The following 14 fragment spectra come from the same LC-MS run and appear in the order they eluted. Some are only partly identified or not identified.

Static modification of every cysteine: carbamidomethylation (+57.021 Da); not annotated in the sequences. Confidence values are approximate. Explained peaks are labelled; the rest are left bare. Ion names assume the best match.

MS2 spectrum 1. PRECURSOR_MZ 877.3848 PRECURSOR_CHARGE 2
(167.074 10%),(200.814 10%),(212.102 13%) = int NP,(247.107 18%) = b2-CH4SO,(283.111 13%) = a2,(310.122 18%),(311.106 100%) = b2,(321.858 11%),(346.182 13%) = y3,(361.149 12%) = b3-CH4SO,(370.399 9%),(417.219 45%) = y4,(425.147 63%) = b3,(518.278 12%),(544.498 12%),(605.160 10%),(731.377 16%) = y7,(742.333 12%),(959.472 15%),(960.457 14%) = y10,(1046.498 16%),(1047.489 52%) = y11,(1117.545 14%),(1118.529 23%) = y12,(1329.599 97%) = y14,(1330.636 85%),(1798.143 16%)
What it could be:
1. M(ox)YNPNASGGN(deam)NTVAGNR (65%)
2. M(ox)YNPN(deam)ASGGNNTVAGNR (30%)
The doubt is over which residue is modified.

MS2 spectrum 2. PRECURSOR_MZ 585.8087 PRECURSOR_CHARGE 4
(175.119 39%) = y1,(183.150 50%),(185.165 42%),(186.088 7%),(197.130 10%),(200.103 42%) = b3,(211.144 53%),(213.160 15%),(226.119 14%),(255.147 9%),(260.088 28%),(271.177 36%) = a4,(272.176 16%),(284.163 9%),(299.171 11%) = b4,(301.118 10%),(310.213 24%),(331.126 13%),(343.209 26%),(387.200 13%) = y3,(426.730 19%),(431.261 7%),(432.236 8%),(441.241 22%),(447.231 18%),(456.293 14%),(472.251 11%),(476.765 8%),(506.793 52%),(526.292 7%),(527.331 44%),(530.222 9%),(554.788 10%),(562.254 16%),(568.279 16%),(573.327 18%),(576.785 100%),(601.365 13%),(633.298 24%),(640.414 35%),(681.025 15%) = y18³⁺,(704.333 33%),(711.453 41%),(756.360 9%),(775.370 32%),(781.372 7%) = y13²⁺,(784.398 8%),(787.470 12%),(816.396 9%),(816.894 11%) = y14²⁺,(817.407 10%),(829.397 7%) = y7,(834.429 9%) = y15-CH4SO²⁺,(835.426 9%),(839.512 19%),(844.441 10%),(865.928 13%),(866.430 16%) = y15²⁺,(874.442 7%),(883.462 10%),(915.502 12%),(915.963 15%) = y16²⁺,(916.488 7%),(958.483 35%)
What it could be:
1. AAGVPLVVAVN(deam)KM(ox)DKEQANPDR selected as M+1 (25%)
2. AAGVPLVVAVNKM(ox)DKEQAN(deam)PDR selected as M+1 (25%)
3. AAGVPLVVAVNKM(ox)DKEQANPDR selected as M+2 (5%)
4. AAGVPLVVAVNKM(ox)DKEQ(deam)ANPDR selected as M+1 (5%)
A deamidated peptide is hard to tell from a heavier isotope of the unmodified one.

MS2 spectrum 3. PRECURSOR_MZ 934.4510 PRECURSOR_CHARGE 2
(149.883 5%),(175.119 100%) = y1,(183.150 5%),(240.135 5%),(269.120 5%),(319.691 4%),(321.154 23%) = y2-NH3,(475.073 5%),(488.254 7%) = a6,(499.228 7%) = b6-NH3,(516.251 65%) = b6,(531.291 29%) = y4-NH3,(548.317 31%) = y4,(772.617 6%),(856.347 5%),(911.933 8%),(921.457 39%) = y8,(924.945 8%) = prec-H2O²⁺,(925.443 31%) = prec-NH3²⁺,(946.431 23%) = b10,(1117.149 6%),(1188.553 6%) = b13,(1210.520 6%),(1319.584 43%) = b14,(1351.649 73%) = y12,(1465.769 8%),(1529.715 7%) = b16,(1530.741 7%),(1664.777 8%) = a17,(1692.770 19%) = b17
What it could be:
1. SGGGTRPGFEGGQMPLYR selected as M+1 (90%)
Mods: none; Share of listed intensity explained: 87%; Bonds covered: 6 of 17

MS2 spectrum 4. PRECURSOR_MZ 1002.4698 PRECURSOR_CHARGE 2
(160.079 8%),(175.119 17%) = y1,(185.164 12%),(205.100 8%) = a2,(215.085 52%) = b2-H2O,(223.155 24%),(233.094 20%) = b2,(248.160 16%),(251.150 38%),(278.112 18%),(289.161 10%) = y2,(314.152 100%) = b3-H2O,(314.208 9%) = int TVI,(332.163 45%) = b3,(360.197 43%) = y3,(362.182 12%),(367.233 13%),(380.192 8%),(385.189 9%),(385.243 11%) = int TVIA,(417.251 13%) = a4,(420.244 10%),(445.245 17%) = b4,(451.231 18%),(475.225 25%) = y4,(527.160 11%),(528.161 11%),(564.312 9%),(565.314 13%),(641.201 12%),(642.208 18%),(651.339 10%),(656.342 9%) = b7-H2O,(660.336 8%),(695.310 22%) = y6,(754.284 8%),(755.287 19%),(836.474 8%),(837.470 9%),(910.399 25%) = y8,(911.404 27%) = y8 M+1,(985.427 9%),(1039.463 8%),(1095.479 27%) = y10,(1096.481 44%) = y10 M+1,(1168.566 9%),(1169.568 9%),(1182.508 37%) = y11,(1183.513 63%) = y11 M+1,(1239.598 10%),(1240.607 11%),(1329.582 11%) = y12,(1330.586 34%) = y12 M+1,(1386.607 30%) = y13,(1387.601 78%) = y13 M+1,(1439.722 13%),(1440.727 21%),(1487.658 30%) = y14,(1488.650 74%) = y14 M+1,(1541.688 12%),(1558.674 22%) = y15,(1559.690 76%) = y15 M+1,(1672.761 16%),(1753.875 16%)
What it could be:
1. MTVIATGFSGQSQGYDANR selected as M+1 (99%)
Mods: none; Share of listed intensity explained: 68%; Bonds covered: 14 of 18

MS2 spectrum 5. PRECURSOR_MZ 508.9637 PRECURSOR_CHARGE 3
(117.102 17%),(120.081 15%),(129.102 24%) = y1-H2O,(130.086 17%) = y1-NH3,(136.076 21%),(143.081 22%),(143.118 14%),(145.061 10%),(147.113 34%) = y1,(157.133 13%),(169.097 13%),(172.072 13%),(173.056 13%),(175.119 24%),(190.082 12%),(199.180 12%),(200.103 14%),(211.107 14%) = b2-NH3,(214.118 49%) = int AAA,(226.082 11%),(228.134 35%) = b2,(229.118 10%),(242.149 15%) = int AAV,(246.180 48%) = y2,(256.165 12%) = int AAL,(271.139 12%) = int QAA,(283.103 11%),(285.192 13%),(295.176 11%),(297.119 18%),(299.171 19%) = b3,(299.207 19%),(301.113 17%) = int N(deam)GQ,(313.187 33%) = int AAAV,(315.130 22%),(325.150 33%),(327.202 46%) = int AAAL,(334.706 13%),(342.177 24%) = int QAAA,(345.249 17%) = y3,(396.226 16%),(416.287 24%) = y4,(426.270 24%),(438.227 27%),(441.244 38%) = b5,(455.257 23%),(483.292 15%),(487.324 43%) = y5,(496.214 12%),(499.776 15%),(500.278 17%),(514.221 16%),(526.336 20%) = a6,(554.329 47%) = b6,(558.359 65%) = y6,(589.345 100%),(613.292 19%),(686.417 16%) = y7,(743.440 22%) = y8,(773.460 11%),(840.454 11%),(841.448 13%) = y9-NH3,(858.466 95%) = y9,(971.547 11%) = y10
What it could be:
1. VQAAALIN(deam)GQAAAVVK (90%)
Mods: deamidation on N8; Share of listed intensity explained: 54%; Bonds covered: 13 of 15

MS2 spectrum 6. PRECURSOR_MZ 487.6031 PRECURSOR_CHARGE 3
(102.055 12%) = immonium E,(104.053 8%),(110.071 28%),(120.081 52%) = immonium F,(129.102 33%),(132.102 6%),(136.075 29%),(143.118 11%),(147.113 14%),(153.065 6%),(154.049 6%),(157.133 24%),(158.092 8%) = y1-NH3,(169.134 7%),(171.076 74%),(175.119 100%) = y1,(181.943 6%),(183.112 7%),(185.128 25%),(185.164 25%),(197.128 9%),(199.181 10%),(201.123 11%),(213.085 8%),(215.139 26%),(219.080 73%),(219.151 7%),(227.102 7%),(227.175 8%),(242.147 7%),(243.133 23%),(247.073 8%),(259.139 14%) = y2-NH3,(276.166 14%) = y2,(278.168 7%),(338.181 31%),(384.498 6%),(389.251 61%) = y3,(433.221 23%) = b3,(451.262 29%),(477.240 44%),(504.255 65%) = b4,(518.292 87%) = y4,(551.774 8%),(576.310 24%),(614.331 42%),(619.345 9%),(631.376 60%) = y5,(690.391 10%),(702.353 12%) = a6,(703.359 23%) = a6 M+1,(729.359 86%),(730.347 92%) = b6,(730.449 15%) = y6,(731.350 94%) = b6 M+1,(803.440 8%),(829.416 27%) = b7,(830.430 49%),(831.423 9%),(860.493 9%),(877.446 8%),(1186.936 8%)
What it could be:
1. RFEAPEVLELTR selected as M+1 (99%)
Mods: none; Share of listed intensity explained: 46%; Bonds covered: 8 of 11

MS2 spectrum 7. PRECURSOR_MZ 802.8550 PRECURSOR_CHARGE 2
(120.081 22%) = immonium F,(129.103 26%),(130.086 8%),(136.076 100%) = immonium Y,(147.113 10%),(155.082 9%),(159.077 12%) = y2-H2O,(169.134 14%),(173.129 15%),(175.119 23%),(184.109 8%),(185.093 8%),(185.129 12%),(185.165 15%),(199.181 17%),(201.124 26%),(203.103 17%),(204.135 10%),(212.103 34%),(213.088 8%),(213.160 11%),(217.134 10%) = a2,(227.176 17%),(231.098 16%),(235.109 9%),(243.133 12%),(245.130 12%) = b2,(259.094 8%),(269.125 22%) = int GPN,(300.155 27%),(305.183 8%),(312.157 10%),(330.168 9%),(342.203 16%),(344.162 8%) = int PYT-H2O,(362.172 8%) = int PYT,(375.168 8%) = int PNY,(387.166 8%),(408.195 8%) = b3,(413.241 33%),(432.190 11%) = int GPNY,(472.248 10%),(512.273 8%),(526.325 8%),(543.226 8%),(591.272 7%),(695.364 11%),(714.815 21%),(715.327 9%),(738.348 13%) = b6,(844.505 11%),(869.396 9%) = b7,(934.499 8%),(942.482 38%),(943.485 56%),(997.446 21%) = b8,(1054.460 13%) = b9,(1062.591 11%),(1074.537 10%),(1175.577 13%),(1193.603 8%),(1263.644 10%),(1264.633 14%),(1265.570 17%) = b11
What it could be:
1. FPYTTQMQGPNYAS (80%)

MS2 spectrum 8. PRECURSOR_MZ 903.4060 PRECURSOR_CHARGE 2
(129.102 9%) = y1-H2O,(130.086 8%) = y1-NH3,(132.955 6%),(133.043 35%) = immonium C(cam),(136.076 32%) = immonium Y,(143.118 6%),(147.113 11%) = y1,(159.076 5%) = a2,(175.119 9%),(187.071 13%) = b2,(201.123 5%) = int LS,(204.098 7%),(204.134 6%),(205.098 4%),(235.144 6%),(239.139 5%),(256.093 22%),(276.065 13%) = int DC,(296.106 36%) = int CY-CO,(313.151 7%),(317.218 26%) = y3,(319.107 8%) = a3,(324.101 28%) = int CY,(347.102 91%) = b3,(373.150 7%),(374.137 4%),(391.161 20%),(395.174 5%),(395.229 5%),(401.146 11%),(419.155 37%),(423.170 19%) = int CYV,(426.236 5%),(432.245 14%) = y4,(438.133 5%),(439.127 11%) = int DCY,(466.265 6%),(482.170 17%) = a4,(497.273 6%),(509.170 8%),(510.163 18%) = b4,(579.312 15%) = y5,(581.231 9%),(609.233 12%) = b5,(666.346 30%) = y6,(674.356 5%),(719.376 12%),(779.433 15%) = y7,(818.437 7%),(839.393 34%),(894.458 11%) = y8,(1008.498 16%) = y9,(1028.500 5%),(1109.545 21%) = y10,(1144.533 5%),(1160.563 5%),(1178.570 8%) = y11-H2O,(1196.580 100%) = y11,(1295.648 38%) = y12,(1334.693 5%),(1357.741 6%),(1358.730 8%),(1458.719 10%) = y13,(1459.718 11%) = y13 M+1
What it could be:
1. ADCYVSTNDLSFDGLK selected as M+1 (99%)
Mods: only the fixed ones; Share of listed intensity explained: 70%; Bonds covered: 13 of 15

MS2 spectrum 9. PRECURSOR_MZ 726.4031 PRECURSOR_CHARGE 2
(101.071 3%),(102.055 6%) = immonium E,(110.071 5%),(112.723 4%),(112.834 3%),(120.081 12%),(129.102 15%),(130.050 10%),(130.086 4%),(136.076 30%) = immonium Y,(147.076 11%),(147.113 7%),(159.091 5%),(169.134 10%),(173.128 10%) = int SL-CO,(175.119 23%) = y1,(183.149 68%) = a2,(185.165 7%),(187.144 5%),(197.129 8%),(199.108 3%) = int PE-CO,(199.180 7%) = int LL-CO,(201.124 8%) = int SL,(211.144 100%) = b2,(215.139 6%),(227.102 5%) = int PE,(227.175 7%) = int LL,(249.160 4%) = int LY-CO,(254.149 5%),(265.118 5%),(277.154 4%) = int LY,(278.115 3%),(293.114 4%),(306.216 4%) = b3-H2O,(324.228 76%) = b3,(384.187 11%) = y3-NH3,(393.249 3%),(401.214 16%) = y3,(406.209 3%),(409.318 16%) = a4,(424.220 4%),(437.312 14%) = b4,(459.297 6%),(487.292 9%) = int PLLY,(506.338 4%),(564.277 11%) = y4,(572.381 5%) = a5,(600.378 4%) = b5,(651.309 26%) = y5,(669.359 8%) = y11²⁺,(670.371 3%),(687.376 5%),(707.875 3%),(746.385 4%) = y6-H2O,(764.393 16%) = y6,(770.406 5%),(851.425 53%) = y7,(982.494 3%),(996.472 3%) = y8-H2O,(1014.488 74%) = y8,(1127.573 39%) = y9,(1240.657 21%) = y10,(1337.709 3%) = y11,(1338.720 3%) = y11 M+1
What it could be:
1. LPLLYSLSYPER selected as M+1 (99%)
Mods: none; Share of listed intensity explained: 80%; Bonds covered: 10 of 11

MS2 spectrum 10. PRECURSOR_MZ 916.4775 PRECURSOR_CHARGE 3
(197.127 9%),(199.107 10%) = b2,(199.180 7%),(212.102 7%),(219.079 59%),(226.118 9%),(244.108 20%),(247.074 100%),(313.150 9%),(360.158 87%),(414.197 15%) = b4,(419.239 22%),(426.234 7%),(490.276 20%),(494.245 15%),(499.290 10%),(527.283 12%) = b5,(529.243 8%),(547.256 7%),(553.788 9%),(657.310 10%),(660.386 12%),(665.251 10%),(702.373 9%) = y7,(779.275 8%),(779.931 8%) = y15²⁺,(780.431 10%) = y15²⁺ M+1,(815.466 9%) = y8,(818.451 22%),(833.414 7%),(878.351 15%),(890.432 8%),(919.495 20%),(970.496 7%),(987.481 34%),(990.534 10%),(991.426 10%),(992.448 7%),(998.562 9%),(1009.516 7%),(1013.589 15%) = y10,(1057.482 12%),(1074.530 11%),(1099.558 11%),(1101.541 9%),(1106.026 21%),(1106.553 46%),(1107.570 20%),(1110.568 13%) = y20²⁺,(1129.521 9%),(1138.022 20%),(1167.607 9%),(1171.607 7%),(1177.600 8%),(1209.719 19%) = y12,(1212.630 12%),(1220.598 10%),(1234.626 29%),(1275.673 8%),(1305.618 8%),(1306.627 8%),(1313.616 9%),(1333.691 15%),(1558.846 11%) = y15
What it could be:
1. TPSQIWQEAFPN(deam)HPVVVLSGPNLSK selected as M+1 (75%)

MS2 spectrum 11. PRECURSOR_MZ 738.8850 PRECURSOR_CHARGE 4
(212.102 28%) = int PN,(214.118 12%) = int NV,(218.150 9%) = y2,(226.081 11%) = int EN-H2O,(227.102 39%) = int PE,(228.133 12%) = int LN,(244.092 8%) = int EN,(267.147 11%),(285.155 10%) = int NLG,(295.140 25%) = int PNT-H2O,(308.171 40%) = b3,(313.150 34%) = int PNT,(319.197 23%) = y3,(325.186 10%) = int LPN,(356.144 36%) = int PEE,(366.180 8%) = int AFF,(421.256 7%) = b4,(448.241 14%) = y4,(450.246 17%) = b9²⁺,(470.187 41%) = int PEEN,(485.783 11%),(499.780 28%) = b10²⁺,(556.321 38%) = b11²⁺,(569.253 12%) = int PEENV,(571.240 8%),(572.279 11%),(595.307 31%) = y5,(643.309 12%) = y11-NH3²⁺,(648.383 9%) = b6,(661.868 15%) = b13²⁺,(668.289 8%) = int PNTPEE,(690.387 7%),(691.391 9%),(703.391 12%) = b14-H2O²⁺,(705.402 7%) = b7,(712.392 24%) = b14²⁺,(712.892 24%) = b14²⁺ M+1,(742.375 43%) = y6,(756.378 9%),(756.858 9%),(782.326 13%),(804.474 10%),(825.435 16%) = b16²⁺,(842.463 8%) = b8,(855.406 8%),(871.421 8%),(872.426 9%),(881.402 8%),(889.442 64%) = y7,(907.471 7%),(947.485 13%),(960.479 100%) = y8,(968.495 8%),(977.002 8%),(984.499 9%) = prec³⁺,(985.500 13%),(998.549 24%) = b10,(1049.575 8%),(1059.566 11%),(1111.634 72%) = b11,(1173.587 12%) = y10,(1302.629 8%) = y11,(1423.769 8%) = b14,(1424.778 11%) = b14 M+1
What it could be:
1. GHILNLGHGVLPNTPEENVAFFFETAK selected as M+1 (99%)
Mods: none; Share of listed intensity explained: 83%; Bonds covered: 19 of 26

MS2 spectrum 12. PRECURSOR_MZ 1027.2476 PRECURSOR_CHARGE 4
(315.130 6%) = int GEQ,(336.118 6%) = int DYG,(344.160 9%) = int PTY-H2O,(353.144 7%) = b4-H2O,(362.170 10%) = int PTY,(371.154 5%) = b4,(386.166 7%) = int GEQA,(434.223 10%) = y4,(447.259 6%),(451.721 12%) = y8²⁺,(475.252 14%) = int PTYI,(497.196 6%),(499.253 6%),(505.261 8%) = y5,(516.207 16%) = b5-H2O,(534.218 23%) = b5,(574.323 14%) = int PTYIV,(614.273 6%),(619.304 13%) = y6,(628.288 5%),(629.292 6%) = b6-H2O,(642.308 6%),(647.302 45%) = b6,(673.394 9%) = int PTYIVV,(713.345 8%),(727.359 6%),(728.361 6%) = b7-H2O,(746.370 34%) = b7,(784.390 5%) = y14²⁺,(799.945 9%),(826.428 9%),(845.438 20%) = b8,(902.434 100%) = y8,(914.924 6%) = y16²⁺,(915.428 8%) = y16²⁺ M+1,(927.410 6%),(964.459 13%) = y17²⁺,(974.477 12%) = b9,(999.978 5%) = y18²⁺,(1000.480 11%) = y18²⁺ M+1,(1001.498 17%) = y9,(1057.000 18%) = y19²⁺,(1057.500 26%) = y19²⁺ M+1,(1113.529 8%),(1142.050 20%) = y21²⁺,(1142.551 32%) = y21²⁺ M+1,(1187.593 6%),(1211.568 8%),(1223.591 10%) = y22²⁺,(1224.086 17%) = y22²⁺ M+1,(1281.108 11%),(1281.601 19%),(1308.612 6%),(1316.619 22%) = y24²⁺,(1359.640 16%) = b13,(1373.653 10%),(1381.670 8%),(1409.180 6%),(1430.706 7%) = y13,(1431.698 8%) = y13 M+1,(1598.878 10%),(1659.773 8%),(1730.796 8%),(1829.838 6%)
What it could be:
1. GDPTYIVVEGEQAIADYGLNAVCTHLGCVVPWNASAEK selected as M+2 (98%)
Mods: only the fixed ones; Share of listed intensity explained: 77%; Bonds covered: 21 of 37

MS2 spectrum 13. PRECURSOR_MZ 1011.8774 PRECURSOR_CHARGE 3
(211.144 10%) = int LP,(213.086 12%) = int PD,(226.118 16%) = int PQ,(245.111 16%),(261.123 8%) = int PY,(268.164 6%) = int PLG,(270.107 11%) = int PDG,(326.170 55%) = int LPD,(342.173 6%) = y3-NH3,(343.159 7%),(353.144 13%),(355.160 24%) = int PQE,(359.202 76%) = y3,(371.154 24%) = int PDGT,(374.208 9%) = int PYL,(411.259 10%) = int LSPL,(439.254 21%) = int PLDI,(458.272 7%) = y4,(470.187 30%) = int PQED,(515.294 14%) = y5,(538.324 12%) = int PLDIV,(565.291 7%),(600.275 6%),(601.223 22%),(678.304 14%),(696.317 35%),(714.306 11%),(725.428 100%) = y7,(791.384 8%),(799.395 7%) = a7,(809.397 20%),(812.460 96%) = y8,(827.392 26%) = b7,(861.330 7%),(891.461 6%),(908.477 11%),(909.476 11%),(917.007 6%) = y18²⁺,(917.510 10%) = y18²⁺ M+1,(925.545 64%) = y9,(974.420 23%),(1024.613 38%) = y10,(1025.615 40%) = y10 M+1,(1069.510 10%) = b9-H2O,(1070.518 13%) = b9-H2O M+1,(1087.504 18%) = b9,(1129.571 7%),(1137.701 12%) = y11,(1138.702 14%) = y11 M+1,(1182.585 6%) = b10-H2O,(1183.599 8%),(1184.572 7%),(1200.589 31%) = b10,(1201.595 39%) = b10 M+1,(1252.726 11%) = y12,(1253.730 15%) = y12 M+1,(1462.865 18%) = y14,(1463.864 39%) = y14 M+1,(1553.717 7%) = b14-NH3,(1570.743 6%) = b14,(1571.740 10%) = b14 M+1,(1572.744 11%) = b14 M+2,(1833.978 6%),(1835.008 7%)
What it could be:
1. ILPQEDMPYLPDGTPLDIVLSPLGVPSR selected as M+1 (90%)
Mods: none; Share of listed intensity explained: 80%; Bonds covered: 13 of 27

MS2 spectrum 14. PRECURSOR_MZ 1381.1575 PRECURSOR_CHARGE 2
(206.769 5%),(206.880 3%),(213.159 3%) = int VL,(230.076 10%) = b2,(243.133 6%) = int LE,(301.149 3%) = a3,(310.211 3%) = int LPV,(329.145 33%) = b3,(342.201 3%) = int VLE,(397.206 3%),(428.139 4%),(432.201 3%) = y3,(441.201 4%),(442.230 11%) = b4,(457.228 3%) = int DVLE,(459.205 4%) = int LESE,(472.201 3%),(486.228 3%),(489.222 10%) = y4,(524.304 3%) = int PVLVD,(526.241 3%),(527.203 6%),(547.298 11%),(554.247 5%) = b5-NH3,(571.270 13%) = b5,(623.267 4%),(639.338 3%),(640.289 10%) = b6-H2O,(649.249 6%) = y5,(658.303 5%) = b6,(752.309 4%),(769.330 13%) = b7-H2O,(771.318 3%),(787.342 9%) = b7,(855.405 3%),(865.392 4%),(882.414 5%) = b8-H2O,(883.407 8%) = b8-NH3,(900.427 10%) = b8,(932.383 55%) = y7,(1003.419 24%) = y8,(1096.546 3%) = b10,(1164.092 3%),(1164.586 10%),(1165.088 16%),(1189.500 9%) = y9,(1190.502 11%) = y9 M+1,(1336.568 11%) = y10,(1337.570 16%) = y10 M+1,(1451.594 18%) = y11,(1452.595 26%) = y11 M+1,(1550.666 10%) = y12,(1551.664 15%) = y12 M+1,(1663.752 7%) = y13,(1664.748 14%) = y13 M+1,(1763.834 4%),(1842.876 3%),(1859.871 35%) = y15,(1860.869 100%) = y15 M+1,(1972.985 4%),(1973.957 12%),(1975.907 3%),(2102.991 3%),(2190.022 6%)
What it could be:
1. NDVLESELPVLVDFWAPWCGPCR selected as M+2 (99%)
Mods: only the fixed ones; Share of listed intensity explained: 81%; Bonds covered: 17 of 22

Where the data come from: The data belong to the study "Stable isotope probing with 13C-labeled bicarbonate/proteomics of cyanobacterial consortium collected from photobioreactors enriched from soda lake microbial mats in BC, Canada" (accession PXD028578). Stable isotope probing with 13C-bicarbonate combined with metaproteomics was used to follow carbon transfer from the cyanobacterium Candidatus Phormidium alkaliphilum to heterotrophic members of an alkaliphilic soda-lake consortium. Cultures from a stirred photobioreactor received 2% 13C bicarbonate under a 16:8 h light:dark cycle. Samples were taken initially and at the end of each day and night over two days. Cell pellets lysed in SDT buffer with bead beating and heating; FASP tryptic digestion; nanoLC on 50 cm PepMap C18 column, 260 min gradient, Q Exactive Plus Orbitrap; 13C/12C of peptides by Calis-p. Recorded for this sample: organism: cyanobacterial consortium (Candidatus Phormidium alkaliphilum with heterotrophic bacteria); material: cell pellet; treatment: 13C-bicarbonate (2% 13C); setting: stirred photobioreactor, 16:8 h light:dark. The protease used was trypsin. Ion dissociation was performed by HCD.